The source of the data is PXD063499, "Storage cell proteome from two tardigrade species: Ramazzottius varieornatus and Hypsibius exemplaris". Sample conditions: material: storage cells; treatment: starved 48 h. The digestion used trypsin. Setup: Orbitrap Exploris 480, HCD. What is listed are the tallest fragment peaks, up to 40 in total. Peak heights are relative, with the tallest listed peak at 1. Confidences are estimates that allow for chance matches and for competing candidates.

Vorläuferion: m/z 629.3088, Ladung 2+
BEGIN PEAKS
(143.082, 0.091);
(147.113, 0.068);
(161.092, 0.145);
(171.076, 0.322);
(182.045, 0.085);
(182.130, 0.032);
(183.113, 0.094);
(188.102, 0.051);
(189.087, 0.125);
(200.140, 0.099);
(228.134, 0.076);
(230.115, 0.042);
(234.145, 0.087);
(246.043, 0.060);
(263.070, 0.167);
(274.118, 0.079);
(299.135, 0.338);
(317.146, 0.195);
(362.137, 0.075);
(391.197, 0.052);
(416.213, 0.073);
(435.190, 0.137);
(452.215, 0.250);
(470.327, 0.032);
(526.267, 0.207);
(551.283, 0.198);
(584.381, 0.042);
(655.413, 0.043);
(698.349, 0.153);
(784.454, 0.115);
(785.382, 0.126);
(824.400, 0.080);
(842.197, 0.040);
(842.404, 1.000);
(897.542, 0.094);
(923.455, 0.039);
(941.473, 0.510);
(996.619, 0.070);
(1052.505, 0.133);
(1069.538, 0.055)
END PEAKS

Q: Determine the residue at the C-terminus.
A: Residue: lysine (K).

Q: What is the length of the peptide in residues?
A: Residue count: 11.

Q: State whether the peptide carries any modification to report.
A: Yes, this peptide has dioxidation on W9.

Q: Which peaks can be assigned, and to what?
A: 147.113 y1; 161.092 a2; 171.076 b2-H2O; 189.087 b2; 200.140 int(QV-CO); 228.134 int(QV); 230.115 int(TQ); 234.145 y2; 299.135 b3-H2O; 317.146 b3; 391.197 int(VGSF); 416.213 b4; 435.190 y3-NH3; 452.215 y3; 526.267 y9-H2O²⁺; 551.283 y4; 698.349 y5; 785.382 y6; 824.400 y7-H2O; 842.404 y7; 923.455 y8-H2O; 941.473 y8; 1052.505 y9-NH3; 1069.538 y9

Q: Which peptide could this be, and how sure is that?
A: STQVGSFVW(diox)SK [90%]

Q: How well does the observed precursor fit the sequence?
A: We calculate m/z 629.3091, so the error is -0.5 ppm.

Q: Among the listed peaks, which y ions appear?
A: y1, y2, y3, y4, y5, y6, y7, y8 and y9.

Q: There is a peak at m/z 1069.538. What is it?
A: The signal at m/z 1069.538 is annotated y9: the last 9 residues (QVGSFVWSK), charge 1+.

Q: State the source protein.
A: Vitellogenin (RvY_01318-1, A0A1D1UN12, Ramazzottius varieornatus), residues 701 to 711.